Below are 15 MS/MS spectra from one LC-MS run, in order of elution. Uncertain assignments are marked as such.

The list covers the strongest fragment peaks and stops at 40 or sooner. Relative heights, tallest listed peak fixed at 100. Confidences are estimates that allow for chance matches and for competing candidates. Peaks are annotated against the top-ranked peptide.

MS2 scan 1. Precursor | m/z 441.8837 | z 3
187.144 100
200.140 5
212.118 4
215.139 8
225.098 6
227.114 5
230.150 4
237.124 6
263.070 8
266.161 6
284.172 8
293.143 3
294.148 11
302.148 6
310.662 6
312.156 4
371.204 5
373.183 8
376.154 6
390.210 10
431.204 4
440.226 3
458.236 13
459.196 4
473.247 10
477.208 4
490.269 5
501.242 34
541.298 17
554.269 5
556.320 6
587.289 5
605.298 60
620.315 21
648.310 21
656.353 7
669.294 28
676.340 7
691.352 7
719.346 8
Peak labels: 227.114 = b2-NH3, 266.161 = y2-H2O, 284.172 = y2, 294.148 = y5-H2O(2+), 371.204 = y3, 373.183 = b3, 440.226 = y4-H2O, 458.236 = y4, 459.196 = int(FSSH), 473.247 = a4, 501.242 = b4, 587.289 = y5-H2O, 605.298 = y5, 620.315 = a5, 648.310 = b5, 676.340 = y6, 691.352 = a6, 719.346 = b6
Proposed peptide: SREQFAFSSHK 90%

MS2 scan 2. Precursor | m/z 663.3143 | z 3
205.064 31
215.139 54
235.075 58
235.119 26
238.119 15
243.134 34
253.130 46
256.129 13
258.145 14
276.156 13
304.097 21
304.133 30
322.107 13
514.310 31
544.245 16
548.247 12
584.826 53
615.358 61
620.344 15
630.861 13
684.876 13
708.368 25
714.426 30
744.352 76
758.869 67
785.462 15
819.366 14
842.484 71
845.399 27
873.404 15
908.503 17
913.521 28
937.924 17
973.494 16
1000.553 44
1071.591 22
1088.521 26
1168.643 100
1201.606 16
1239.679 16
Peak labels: 215.139 = a2, 238.119 = int(TPG-H2O), 243.134 = b2, 256.129 = int(TPG), 258.145 = y2-H2O, 276.156 = y2, 544.245 = int(PSMLD), 744.352 = y7, 758.869 = y14(2+), 845.399 = y8, 873.404 = y16(2+), 937.924 = y17(2+), 973.494 = y9, 1088.521 = y10, 1201.606 = y11
Proposed peptide: IENDPSMLDKTPGNAEEK 99%
Further peaks fit a co-eluting peptide: M(ox)SSLGQGAAPASAGAVTGGKPR, 3+, precursor 663.01. Ions: 235.075 = b2, 322.107 = b3, 514.310 = y5, 615.358 = y6, 714.426 = y7, 785.462 = y8, 819.366 = b9, 842.484 = y9, 913.521 = y10, 1000.553 = y11, 1071.591 = y12, 1168.643 = y13, 1239.679 = y14

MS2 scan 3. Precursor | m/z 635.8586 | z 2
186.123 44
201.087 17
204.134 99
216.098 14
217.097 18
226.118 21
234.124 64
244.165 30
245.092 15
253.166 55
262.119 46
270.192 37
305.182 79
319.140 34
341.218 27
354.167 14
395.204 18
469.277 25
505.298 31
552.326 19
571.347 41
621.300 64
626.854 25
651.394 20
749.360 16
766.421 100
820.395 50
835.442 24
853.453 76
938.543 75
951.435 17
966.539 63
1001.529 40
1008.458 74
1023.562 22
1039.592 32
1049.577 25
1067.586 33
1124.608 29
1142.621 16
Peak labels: 186.123 = y2-H2O, 204.134 = y2, 253.166 = b2-NH3, 270.192 = b2, 305.182 = y3, 505.298 = y5, 552.326 = b5, 626.854 = p-H2O(2+), 651.394 = b6, 766.421 = b7, 835.442 = b8-H2O, 853.453 = b8, 938.543 = a9, 966.539 = b9, 1001.529 = y10, 1039.592 = a10, 1049.577 = b10-H2O, 1067.586 = b10, 1124.608 = b11
Proposed peptide: LRPNAVDSLTGK 99%

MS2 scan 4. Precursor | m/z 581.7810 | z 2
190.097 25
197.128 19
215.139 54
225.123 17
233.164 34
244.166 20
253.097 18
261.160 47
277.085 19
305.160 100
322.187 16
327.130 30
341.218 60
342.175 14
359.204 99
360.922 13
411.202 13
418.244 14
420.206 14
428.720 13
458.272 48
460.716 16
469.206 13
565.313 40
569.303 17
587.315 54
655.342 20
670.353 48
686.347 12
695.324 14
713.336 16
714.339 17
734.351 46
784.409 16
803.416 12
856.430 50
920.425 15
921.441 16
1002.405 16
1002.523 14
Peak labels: 215.139 = a2, 225.123 = b2-H2O, 342.175 = y3-NH3, 359.204 = y3, 411.202 = b3-H2O, 428.720 = y7-CH4SO(2+), 458.272 = y4, 460.716 = y7(2+), 569.303 = y5-H2O, 587.315 = y5, 670.353 = y6-CH4SO, 734.351 = y6, 856.430 = y7-CH4SO, 920.425 = y7
Proposed peptide: ELWM(ox)EVPSR 99%

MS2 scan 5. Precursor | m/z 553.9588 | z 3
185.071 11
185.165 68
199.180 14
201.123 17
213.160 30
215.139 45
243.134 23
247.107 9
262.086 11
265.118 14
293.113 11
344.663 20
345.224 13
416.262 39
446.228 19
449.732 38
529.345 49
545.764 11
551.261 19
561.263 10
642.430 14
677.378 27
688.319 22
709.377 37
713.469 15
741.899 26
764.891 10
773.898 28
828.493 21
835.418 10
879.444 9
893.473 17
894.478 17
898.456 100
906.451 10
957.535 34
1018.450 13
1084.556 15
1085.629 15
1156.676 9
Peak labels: 215.139 = a2, 243.134 = b2, 262.086 = int(GGM(ox)), 345.224 = y3, 416.262 = y4, 529.345 = y5, 642.430 = y6, 677.378 = y14-CH4SO(2+), 709.377 = y14(2+), 713.469 = y7, 741.899 = y15-CH4SO(2+), 764.891 = y15-H2O(2+), 773.898 = y15(2+), 828.493 = y8, 957.535 = y9, 1018.450 = b10, 1085.629 = y10, 1156.676 = y11
Proposed peptide: IEGGM(ox)AKEDAILAAVR 90%

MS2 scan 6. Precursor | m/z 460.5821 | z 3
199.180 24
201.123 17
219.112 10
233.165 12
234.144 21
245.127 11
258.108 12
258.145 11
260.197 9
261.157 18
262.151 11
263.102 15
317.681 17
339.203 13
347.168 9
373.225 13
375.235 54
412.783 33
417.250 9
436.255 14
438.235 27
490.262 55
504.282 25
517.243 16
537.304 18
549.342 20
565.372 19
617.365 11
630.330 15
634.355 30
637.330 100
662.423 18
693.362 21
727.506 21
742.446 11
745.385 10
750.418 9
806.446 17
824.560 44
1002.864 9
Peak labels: 245.127 = y2-NH3, 262.151 = y2, 375.235 = y3, 490.262 = y4, 517.243 = b4, 630.330 = b5, 637.330 = y5, 750.418 = y6
Proposed peptide: MKEQLIFDLSR 99%

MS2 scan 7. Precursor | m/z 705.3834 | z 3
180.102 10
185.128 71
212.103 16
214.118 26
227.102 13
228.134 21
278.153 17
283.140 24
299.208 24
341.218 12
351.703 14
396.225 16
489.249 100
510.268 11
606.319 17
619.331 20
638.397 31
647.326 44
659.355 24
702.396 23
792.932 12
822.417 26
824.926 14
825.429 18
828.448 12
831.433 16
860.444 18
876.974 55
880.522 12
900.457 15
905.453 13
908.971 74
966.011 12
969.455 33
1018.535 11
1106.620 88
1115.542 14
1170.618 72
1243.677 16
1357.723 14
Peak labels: 185.128 = b2, 283.140 = int(PAN), 351.703 = y6(2+), 396.225 = int(IPAN), 510.268 = int(PANIN), 606.319 = y16(3+), 638.397 = y6-CH4SO, 647.326 = int(PANINH), 702.396 = y6, 792.932 = y14-CH4SO(2+), 824.926 = y14(2+), 825.429 = y14(2+) iso1, 828.448 = y15-CH4SO(2+), 831.433 = y7, 860.444 = y15(2+), 876.974 = y16-CH4SO(2+), 880.522 = y8-CH4SO, 900.457 = y16-NH3(2+), 908.971 = y16(2+), 1106.620 = y10-CH4SO, 1170.618 = b11, 1243.677 = y11-CH4SO, 1357.723 = y12-CH4SO
Proposed peptide: AIIPANINHPEIEPM(ox)IIGR 90%

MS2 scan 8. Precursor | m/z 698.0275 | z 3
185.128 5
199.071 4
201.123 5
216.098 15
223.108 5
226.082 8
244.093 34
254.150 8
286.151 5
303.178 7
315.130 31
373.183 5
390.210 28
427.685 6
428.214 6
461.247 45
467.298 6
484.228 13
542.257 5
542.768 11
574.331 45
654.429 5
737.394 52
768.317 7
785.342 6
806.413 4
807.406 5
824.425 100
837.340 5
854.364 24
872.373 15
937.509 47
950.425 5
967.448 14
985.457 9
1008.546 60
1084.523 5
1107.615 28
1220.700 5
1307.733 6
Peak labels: 185.128 = int(AL), 201.123 = int(SI), 216.098 = a2, 226.082 = b2-H2O, 244.093 = b2, 286.151 = y2-NH3, 303.178 = y2, 315.130 = b3, 373.183 = y3-NH3, 390.210 = y3, 428.214 = b4, 461.247 = y4, 542.257 = b5, 574.331 = y5, 737.394 = y6, 768.317 = b8-NH3, 785.342 = b8, 806.413 = y7-H2O, 807.406 = y7-NH3, 824.425 = y7, 854.364 = b9-H2O, 872.373 = b9, 937.509 = y8, 967.448 = b10-H2O, 985.457 = b10, 1008.546 = y9, 1084.523 = b11, 1107.615 = y10, 1220.700 = y11, 1307.733 = y12
Proposed peptide: NEALNDGASIVALSYIASQR 99%

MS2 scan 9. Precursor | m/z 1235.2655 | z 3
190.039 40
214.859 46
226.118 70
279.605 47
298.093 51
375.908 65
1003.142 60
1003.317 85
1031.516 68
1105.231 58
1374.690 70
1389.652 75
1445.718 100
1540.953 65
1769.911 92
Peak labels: 226.118 = int(GPA), 1031.516 = y9, 1374.690 = y12, 1389.652 = b14, 1445.718 = y13, 1769.911 = y17
Proposed peptide: YFTAGESHGPALSAIVEGM(ox)PAGVALTESDINDQLAR 60%

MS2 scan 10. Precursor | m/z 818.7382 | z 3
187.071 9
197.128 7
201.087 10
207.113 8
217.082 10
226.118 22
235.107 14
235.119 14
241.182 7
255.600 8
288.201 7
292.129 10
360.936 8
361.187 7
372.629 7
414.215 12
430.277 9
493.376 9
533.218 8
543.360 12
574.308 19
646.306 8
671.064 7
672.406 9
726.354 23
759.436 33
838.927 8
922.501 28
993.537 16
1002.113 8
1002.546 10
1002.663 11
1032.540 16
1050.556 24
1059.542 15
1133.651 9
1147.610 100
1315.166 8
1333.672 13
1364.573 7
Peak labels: 187.071 = int(GE), 207.113 = int(AY-CO), 217.082 = int(SE), 226.118 = int(PGA), 235.107 = int(AY), 288.201 = y2, 292.129 = int(YQ), 414.215 = int(NWL), 430.277 = y4, 533.218 = b4, 543.360 = y5, 574.308 = y11(2+), 646.306 = b5, 672.406 = y6, 759.436 = y7, 922.501 = y8, 993.537 = y9, 1032.540 = y10-H2O, 1050.556 = y10, 1147.610 = y11, 1333.672 = y13
Proposed peptide: MTNWLIAYQGEPGAYSEIAALR 99%

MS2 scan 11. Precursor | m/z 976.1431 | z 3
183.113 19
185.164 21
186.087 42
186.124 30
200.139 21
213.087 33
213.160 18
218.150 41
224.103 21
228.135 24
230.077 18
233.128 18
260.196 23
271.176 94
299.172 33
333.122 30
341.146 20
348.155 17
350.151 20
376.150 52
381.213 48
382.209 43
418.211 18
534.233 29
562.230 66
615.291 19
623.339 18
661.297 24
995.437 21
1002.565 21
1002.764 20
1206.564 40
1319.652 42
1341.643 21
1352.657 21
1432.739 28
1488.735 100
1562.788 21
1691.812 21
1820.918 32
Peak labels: 186.087 = b3, 200.139 = y2-H2O, 218.150 = y2, 228.135 = int(GGI), 271.176 = a4, 299.172 = b4, 348.155 = int(PYS), 376.150 = int(PDY), 381.213 = y3, 382.209 = b5-CH4SO, 562.230 = int(PDYW), 623.339 = y5, 661.297 = int(PDYWV), 1488.735 = y12, 1820.918 = y15
Proposed peptide: AGGIM(ox)PDYWVFGKPYSNLYQELYAK 90%

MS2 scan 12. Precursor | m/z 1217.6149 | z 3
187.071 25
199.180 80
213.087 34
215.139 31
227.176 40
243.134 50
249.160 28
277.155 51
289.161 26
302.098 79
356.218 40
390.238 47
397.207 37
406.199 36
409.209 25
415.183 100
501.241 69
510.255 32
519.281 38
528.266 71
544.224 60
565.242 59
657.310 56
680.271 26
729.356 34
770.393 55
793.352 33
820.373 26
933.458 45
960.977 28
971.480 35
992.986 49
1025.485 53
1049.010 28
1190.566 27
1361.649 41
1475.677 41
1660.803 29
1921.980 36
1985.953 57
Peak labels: 199.180 = a2, 227.176 = b2, 289.161 = y2, 302.098 = int(DGE), 356.218 = int(IEI), 390.238 = int(IYI), 397.207 = int(PDIA), 406.199 = int(EIY), 415.183 = int(IDGE), 501.241 = y4-CH4SO, 510.255 = b5-H2O, 519.281 = int(IEIY), 528.266 = b5, 565.242 = y4, 680.271 = y5, 729.356 = y6-CH4SO, 770.393 = b7, 793.352 = y6, 971.480 = y8-CH4SO, 1475.677 = y12-CH4SO
Proposed peptide: LIDGEIEIYILTTQPDIAIDM(ox)NKEIIDM(ox)ENR 60%

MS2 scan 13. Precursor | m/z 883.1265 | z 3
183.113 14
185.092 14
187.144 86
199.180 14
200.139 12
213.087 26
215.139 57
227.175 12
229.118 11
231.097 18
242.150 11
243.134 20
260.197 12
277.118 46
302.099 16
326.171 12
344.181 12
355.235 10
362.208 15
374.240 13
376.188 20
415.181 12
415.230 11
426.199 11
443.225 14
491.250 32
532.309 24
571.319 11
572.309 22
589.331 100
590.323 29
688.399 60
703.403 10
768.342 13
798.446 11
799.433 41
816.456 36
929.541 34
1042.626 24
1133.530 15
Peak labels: 187.144 = a2, 199.180 = int(LI-CO), 213.087 = int(ET-H2O), 215.139 = b2, 227.175 = int(LI), 229.118 = int(EV), 231.097 = int(ET), 242.150 = int(IQ), 243.134 = int(LE), 260.197 = y2, 277.118 = int(FE), 302.099 = int(DEG), 326.171 = int(IET-H2O), 344.181 = int(IET), 355.235 = int(LIQ), 362.208 = b3, 374.240 = y3, 376.188 = int(FEV), 415.181 = int(DEGI), 491.250 = b4, 532.309 = y5, 571.319 = y6-H2O, 572.309 = b5-H2O, 589.331 = y6, 590.323 = b5, 688.399 = y7, 703.403 = b6, 798.446 = y8-H2O, 799.433 = y8-NH3, 816.456 = y8, 929.541 = y9, 1042.626 = y10, 1133.530 = b10
Proposed peptide: TIFEVLEDEGIETELIQVGGTNIK 99%

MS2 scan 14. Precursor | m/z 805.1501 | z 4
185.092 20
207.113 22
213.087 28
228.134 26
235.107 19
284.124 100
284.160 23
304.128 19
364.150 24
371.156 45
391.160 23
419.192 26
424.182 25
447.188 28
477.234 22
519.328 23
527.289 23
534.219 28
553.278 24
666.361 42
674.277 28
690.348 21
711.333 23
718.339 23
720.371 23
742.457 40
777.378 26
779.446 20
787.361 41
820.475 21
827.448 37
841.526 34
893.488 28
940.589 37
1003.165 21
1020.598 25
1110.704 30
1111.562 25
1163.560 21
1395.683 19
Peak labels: 553.278 = b5, 666.361 = b6, 711.333 = y6, 779.446 = b7, 893.488 = b8, 1111.562 = y10, 1395.683 = y12
Proposed peptide: KGYGFILNPDGGEDIFVHFSSIISDQSFK 90%

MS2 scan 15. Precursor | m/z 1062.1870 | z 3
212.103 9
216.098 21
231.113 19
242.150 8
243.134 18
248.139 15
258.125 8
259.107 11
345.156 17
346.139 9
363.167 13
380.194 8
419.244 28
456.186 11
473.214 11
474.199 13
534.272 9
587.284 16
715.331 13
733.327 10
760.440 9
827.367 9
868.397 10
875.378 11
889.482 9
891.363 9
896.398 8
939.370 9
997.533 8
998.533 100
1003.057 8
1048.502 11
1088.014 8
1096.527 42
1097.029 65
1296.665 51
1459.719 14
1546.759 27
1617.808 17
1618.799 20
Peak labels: 216.098 = int(SQ), 242.150 = int(QL), 243.134 = int(LE), 248.139 = a2, 258.125 = b2-H2O, 259.107 = b2-NH3, 345.156 = b3-H2O, 346.139 = b3-NH3, 363.167 = b3, 419.244 = y3, 473.214 = b4-H2O, 474.199 = b4-NH3, 534.272 = y4, 587.284 = b5-NH3, 760.440 = y6, 889.482 = y7, 1088.014 = y18-NH3(2+), 1096.527 = y18(2+), 1097.029 = y18(2+) iso1, 1296.665 = y10, 1459.719 = y11, 1546.759 = y12, 1617.808 = y13, 1618.799 = y13 iso1
Proposed peptide: QFSQLEIFPPENHASYPYFEILDIMR 90%

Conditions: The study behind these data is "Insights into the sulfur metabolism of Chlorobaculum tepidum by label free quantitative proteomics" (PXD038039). The biological material was derived from Chlorobaculum tepidum TLS. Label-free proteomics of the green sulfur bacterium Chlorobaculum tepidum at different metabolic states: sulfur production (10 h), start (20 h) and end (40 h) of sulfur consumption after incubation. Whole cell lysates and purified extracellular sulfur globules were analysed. Sample details: material: whole cell lysate; time: 40 hours post incubation. The proteins were cleaved with trypsin. Fragmentation was carried out by HCD.